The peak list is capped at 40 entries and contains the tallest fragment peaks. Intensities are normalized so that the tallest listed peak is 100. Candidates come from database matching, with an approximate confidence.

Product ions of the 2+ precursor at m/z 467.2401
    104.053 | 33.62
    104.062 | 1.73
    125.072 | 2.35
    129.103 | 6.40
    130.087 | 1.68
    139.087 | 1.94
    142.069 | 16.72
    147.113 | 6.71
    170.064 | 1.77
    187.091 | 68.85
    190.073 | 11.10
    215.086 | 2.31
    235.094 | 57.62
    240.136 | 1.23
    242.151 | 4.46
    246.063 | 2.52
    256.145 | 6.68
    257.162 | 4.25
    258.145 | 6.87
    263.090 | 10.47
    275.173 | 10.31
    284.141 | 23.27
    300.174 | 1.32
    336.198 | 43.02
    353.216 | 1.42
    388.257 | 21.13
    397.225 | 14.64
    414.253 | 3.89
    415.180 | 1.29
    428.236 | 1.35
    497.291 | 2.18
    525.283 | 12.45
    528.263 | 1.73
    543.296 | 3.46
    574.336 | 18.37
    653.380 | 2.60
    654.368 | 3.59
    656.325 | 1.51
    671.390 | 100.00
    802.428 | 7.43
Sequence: MMPWLQK (0.99)
Modified residues: none
Backbone bonds with an ion: 6 of 6
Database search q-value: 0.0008
Source protein: Ketol-acid reductoisomerase (NADP(+)) (ilvC, A0A1M6E5V0)
Order not shown by the fragments: none
Peaks accounted for:
Imm-M: 104.053
y1-H2O: 129.103
y1-NH3: 130.087
y1: 147.113
a2: 235.094
internal-LQ: 242.151
internal-PW-CO: 256.145
y2-H2O: 257.162
y2-NH3: 258.145
b2: 263.090
y2: 275.173
internal-PW: 284.141
internal-WL: 300.174
y5++: 336.198
y3: 388.257
internal-PWL: 397.225
internal-MPW: 415.180
internal-PWLQ: 525.283
internal-MPWL: 528.263
y4: 574.336
y5-NH3: 654.368
y5: 671.390
y6: 802.428

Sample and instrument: The sample comes from Desulfofundulus sp. TPOSR. The study asks which enzymes a newly isolated thermophilic sulfate reducer uses to oxidise methanol, since its methyl transferase operon is incomplete. Cells were grown with sulfate and methanol, ethanol or lactate as electron donor, in medium with or without cobalt and vitamin B12, and whole-cell proteomes were compared by label-free quantification. Experimental condition: strain: TPOSR (DSM 110707); genome: GCF_011393055.1; material: cells; treatment: lactate (20 mM) as electron donor; time: mid-exponential phase. The protease used was trypsin. Instrument used: Orbitrap Exploris 480. Fragmentation used: HCD.